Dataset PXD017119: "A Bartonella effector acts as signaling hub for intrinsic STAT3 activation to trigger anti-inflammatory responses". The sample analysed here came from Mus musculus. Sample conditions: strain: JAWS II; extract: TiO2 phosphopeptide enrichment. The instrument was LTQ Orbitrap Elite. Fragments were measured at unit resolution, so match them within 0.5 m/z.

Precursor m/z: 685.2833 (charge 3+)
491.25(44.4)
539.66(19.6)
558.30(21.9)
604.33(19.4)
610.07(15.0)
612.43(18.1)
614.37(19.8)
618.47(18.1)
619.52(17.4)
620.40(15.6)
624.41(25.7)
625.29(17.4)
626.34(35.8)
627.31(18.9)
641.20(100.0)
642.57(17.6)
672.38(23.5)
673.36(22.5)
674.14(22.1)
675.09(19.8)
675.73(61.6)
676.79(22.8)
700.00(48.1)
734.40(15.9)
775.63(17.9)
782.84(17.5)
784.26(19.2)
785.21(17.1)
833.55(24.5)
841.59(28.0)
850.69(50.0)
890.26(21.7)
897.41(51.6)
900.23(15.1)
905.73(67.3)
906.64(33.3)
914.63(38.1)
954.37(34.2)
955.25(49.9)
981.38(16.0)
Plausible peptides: {"KQGEDNS[+79.9663]HTQDTEDLEK": "tentative, 60%", "KQGEDNSHT[+79.9663]QDTEDLEK": "speculative, 20%", "KQGEDNSHTQDT[+79.9663]EDLEK": "speculative, 15%"}
Same sequence; the site is what is uncertain.
Protein match: Protein LYRIC (Mtdh, Q80WJ7)
Residues: 448-464
Measured neutral mass: 2052.828 Da
Peak labels for the first candidate: 734.40 = y6; 558.30 = b5; 672.38 = b6; 833.55 = b14^2; 954.37 = b16^2; 700.00 = y12-98^2; 914.63 = y16-98^2; 784.26 = b14-98^2; 905.73 = b16-98^2; 539.66 = y9^2 or b9^2